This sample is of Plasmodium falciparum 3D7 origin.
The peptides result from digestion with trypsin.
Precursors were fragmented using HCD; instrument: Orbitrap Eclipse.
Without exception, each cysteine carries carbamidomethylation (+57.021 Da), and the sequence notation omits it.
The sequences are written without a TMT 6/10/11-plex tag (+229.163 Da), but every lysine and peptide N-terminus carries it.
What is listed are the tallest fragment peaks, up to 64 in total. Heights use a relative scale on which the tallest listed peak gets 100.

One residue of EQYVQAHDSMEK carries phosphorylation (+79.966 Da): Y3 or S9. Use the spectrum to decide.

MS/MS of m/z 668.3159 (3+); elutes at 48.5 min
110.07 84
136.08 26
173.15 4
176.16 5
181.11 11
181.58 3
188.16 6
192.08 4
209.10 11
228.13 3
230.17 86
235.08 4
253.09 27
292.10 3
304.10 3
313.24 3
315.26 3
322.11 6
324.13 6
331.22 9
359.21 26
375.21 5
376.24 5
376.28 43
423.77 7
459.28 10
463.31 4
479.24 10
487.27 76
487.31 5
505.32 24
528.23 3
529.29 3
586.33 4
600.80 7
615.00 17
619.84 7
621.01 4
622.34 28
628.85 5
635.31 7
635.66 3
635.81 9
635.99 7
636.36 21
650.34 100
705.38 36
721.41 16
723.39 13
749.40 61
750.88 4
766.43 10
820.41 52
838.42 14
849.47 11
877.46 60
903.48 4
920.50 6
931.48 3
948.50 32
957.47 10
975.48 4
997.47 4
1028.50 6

EQYVQAHDS(ph)MEK, with S9 as the site. Ion evidence (b3 at 650.34, b4 at 749.40 and b5 at 877.46) fits S9, not Y3.

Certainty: very strong
Interpreted peaks:
m/z 110.07: imm(H)
m/z 136.08: imm(Y)
m/z 181.11: internal-AH-CO
m/z 209.10: internal-AH
m/z 228.13: internal-VQ
m/z 230.17: whole tag
m/z 253.09: internal-HD
m/z 324.13: internal-AHD
m/z 331.22: a1
m/z 359.21: b1
m/z 376.28: y1
m/z 459.28: a2
m/z 479.24: y6-H3PO4++
m/z 487.27: b2
m/z 487.31: y2-H2O
m/z 505.32: y2
m/z 528.23: y6++
m/z 600.80: b8++
m/z 622.34: a3
m/z 635.31: b9-H3PO4++
m/z 635.66: parent-H3PO4+++
m/z 635.81: b9-H3PO4++ iso1
m/z 636.36: y3
m/z 650.34: b3
m/z 705.38: y4-H3PO4
m/z 721.41: a4
m/z 749.40: b4
m/z 820.41: y5-H3PO4
m/z 849.47: a5
m/z 877.46: b5
m/z 920.50: a6
m/z 931.48: b6-NH3
m/z 948.50: b6
m/z 957.47: y6-H3PO4
m/z 1028.50: y7-H3PO4